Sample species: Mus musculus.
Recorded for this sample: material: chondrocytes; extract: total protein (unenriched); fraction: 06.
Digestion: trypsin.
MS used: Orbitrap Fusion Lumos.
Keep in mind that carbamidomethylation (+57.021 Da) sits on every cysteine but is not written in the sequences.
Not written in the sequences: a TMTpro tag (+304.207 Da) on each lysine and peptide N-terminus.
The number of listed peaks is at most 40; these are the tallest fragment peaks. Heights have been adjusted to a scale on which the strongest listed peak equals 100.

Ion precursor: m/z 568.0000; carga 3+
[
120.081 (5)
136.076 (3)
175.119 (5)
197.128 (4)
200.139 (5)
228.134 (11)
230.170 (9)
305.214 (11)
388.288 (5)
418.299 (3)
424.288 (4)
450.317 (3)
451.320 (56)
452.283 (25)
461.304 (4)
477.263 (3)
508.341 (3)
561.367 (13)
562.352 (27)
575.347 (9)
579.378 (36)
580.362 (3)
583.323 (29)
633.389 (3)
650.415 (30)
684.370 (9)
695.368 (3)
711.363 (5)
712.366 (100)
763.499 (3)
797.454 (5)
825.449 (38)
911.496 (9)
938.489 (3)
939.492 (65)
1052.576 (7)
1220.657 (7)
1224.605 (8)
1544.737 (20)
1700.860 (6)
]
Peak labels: 451.32: y1 +K, 579.38: y2 +Q, 650.42: y3 +A, 763.50: y4 +L, 452.28: b1 +F, 583.32: b2 +M, 712.37: b3 +E, 825.45: b4 +L, 939.49: b5 +N, 1052.58: b6 +L, 561.37: y2-H2O, 562.35: y2-NH3, 633.39: y3-NH3, 424.29: a1, 684.37: a3, 797.45: a4, 911.50: a5, 200.14: internal-LN-CO, 228.13: internal-LN, 120.08: imm(F), 305.21: intact tag
Interpretation: FMELNLAQK
Conf.: 99%
Modified residues: only the fixed ones | Elemental formula: C65[13C]14H130N14[15N]4O20S | Precursor error: +0.1 ppm | Share of listed intensity explained: 82% | Source protein: Prefoldin subunit 3 (Vbp1, P61759) | Protein positions: 61-69 | Species: Mus musculus | Neutral mass: 1700.978 Da